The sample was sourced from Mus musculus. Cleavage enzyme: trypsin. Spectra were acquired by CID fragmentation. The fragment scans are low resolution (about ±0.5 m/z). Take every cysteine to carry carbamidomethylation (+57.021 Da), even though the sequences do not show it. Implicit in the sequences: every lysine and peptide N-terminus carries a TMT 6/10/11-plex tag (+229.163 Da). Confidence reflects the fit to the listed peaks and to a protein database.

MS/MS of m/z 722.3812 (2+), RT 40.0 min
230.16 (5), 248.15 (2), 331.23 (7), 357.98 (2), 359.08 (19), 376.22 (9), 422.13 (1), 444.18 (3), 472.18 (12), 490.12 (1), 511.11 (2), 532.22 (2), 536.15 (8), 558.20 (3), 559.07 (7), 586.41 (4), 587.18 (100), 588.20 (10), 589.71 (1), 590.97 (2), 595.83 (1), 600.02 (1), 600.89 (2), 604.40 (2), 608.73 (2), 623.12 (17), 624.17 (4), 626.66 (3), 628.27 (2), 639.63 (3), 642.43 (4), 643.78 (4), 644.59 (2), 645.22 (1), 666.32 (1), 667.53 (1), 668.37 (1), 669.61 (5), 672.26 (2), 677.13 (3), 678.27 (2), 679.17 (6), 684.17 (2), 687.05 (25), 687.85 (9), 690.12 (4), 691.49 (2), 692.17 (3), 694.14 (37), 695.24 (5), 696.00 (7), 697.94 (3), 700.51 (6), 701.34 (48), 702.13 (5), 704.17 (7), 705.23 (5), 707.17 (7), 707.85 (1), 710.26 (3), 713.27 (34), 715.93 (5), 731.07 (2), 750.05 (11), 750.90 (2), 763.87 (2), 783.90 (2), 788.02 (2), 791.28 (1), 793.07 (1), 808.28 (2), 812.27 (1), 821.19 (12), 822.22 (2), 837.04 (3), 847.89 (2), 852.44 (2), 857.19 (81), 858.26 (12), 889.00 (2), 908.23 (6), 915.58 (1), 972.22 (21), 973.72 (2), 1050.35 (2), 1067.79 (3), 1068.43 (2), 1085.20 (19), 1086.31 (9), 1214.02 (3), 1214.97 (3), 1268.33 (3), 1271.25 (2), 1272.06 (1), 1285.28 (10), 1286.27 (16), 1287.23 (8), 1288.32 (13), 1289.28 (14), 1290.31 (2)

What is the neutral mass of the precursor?
In daltons, 1442.748, from (m/z − 1.00728) × 2.

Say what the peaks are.
376.22,y1
536.15,y2
623.12,y3
694.14,y4
857.19,y5
972.22,y6
1085.20,y7
359.08,b1
472.18,b2
587.18,b3
750.05,b4
821.19,b5
908.23,b6
677.13,y4-NH3
444.18,a2
559.07,a3
713.27,precursor-H2O++
588.20,b3 iso1
624.17,y3 iso1
695.24,y4 iso1
750.90,b4 iso1
822.22,b5 iso1
858.26,y5 iso1
1086.31,y7 iso1

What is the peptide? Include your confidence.
EIDYASCK
How sure: 99%
Not ruled out: none

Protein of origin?
Paired amphipathic helix protein Sin3a (Sin3a, Q60520), residues 546 to 553 (other genes whose proteins hold it: 1).

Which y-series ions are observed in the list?
y1, y2, y3, y4, y5, y6 and y7.